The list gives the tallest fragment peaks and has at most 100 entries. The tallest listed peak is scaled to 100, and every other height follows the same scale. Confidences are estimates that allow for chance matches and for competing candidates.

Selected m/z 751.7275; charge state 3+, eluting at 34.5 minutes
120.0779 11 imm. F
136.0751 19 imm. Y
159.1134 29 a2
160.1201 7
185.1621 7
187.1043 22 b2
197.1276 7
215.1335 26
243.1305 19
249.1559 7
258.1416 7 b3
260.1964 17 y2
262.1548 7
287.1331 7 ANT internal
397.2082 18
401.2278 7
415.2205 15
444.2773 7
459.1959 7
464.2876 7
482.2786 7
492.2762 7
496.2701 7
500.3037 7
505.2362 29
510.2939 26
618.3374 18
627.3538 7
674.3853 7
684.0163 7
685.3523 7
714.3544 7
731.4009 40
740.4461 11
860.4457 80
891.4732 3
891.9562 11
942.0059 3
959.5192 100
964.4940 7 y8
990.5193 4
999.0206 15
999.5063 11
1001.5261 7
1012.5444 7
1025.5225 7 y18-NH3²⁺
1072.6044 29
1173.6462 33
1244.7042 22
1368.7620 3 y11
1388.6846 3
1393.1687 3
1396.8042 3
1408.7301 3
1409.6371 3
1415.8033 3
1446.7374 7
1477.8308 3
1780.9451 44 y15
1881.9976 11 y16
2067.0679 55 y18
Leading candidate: SVANTPVDTYLKDDIDFVLK
Confidence: 90%
Mods: none | Elemental formula: C102H161N23O34 | Monoisotopic mass: 2252.1576 Da | Matched intensity: 26% | Bonds covered: 7 of 19 | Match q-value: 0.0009 | Measured neutral mass: 2252.161 Da | Order not shown by the fragments: S1-V2, P6-T9, Y10-K12, D13-V18, L19-K20

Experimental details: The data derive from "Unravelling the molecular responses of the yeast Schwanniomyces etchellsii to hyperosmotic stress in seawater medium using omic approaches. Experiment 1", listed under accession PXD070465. Cells lysed, protein cleaned on 1D SDS-PAGE gel, trypsin digestion; nanoLC C18, 45 min gradient, TripleTOF 6600plus in SWATH mode, spectral library from gel slices. Sample details: organism: Schwanniomyces etchellsii; strain: CECT 11406; material: yeast cells. Protein cleavage by trypsin. Measured on TripleTOF 6600+.